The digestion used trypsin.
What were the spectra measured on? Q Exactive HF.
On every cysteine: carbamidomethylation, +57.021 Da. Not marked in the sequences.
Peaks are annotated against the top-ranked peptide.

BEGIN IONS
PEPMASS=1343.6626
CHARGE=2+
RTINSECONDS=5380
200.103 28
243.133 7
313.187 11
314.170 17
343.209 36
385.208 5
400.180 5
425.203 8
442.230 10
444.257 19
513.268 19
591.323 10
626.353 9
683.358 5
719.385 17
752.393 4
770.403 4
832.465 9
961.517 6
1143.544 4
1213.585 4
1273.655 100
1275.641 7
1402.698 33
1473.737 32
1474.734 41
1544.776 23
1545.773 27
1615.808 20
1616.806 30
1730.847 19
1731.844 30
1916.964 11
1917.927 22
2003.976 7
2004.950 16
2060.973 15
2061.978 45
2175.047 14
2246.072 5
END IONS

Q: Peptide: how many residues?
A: 25 residues.

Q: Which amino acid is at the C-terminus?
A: R, arginine.

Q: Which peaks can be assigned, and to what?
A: 343.209 y3, 444.257 y4, 591.323 y5, 719.385 y6, 832.465 y7, 961.517 y8, 1273.655 y11, 1402.698 y12, 1473.737 y13, 1544.776 y14, 1615.808 y15, 1730.847 y16, 2060.973 y19, 200.103 b2, 313.187 b3, 442.230 b4, 513.268 b5, 626.353 b6, 770.403 b8, 1213.585 b12, 425.203 b4-17, 752.393 b8-18, 243.133 internal IE, 314.170 internal IEA, 1474.734 y13 13C, 1545.773 y14 13C, 1616.806 y15 13C, 1731.844 y16 13C

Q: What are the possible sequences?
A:
#1 AQIEALGSWDAAAEPNTEIQFTPAR	near certain, 99%

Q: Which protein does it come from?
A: Aconitate hydratase (NMQ05_08455, A0ACD4BBD4, Microbacterium maritypicum), residues 72 to 96; the same sequence is also encoded elsewhere (other genes: 3).

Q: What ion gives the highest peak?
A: At m/z 1273.655: y11, corresponding to the last 11 residues (PNTEIQFTPAR), charge 1+.